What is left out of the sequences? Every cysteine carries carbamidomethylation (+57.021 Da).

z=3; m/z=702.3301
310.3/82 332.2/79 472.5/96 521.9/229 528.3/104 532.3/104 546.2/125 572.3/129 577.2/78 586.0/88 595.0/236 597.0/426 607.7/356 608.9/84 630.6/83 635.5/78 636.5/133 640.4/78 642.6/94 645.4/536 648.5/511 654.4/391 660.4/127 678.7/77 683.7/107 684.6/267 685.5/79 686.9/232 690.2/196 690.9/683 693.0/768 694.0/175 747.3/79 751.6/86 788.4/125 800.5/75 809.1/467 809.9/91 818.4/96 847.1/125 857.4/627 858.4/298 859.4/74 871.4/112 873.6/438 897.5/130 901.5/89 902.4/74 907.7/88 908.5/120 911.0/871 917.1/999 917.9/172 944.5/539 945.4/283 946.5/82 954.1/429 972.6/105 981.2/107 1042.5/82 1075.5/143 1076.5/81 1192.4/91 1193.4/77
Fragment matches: [(1042.5, "y9"), (521.9, "y9²⁺"), (636.5, "y11²⁺ +QT"), (686.9, "y12²⁺ +T"), (751.6, "y13²⁺ +E"), (809.1, "y14²⁺ +D"), (873.6, "y15²⁺ +E"), (917.1, "y16²⁺ +S"), (981.2, "y17²⁺ +Q"), (654.4, "y17³⁺"), (532.3, "b10²⁺"), (897.5, "b17-H2O²⁺"), (332.2, "a4")]
Peptide candidates:
1) GSQSEDETQTPSNLHLSFK (99%)
Modifications: none
Calculated mass: 2103.9709 Da
Mass error: -1.1 ppm
Share of listed intensity explained: 25%
Bond coverage: 8 of 18
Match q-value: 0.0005
Precursor neutral mass: 2103.968 Da

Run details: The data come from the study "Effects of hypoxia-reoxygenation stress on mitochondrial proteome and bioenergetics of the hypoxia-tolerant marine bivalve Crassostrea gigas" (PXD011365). The sample under study is from Magallana gigas. Experimental condition: material: gill mitochondria; extract: phosphoprotein-enriched mitochondrial proteins. The protein sample was treated with trypsin for digestion. The fragment scans are low resolution (about ±0.5 m/z).